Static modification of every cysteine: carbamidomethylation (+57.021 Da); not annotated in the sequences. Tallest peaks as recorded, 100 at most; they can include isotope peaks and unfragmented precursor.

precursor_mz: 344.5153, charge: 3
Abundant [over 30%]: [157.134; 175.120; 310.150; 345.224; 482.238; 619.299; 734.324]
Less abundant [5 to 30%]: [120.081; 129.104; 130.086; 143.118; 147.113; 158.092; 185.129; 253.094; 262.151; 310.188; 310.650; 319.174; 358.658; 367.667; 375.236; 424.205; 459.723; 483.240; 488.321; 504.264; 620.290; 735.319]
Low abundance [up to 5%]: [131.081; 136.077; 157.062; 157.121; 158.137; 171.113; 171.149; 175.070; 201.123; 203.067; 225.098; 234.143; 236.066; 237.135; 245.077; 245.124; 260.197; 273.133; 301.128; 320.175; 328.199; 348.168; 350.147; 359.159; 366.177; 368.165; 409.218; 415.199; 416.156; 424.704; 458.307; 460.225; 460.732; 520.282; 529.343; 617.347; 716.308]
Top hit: LAIDHYGSR (0.99)
Modified residues: none | Chemical formula: C45H70N14O14 | Precursor mass error: +4.3 ppm | Bonds covered: 8 of 8 | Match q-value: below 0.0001 | Observed mass: 1030.524 Da
Ions assigned: 157.134 = a2 | 482.238 = y4 | 175.120 = y1 | 734.324 = y6 | 619.299 = y5 | 310.150 = y5(2+) | 319.174 = y3 | 253.094 = internal-DH | 367.667 = y6(2+) | 483.240 = y4 iso1 | 185.129 = b2 | 358.658 = y6-18(2+) | 262.151 = y2 | 459.723 = y8(2+) | 424.205 = y7(2+) | 158.092 = y1-17 | 310.650 = y5(2+) iso1 | 460.225 = y8(2+) iso1 | 225.098 = internal-DH-28 | 415.199 = y7-18(2+) | 136.077 = imm. Y | 368.165 = y6(2+) iso1 | 320.175 = y3 iso1 | 301.128 = internal-HY | 158.137 = a2 iso1 | 424.704 = y7(2+) iso1 | 416.156 = internal-DHY | 359.159 = y6-18(2+) iso1 | 716.308 = y6-18 | 273.133 = internal-HY-28 | 245.124 = y2-17 | 366.177 = internal-IDH

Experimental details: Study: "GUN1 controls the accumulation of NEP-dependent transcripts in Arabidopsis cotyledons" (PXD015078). Organism of origin: Arabidopsis thaliana. The sample: strain: Col-0; genotype: wild type; material: seedlings (cotyledons); treatment: lincomycin; time: 6 days after sowing; extract: soluble protein fraction. enzyme=trypsin. Instrument: Q Exactive.